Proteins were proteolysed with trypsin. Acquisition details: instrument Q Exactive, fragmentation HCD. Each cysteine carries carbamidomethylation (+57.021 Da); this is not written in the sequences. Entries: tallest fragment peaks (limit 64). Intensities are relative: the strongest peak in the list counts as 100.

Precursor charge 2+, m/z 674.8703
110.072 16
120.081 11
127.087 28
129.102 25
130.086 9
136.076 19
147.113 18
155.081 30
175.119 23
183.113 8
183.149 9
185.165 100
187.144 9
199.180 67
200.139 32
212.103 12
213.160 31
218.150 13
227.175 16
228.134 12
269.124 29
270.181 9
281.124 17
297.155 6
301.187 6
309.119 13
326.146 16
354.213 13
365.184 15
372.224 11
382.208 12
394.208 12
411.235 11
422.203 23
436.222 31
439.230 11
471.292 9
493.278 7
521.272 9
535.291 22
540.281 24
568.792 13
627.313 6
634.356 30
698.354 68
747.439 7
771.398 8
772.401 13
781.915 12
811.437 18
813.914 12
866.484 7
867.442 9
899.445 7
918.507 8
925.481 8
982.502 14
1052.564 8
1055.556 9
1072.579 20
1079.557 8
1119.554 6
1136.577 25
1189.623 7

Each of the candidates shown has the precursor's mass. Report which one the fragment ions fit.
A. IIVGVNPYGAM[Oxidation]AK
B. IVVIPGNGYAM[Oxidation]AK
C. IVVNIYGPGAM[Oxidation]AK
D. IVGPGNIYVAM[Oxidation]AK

Answer: D
The b and y ion matches total 5 for A, 7 for B, 7 for C and 15 for D.

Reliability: 0.99
Fragment assignments:
147.113 → y1
218.150 → y2
365.184 → y3
436.222 → y4
535.291 → y5
698.354 → y6
811.437 → y7
925.481 → y8
982.502 → y9
1079.557 → y10
540.281 → y10 2+
1136.577 → y11
568.792 → y11 2+
213.160 → b2
270.181 → b3
129.102 → y1-H2O
130.086 → y1-NH3
200.139 → y2-H2O
301.187 → y3-CH4SO
372.224 → y4-CH4SO
471.292 → y5-CH4SO
747.439 → y7-CH4SO
918.507 → y9-CH4SO
1072.579 → y11-CH4SO
1119.554 → y11-NH3
521.272 → b6-NH3
634.356 → b7-NH3
185.165 → a2
127.087 → int(GP-CO)
155.081 → int(GP)
212.103 → int(GPG)
228.134 → int(NI)
269.124 → int(PGN)
326.146 → int(GPGN)
382.208 → int(PGNI)
136.076 → Imm-Y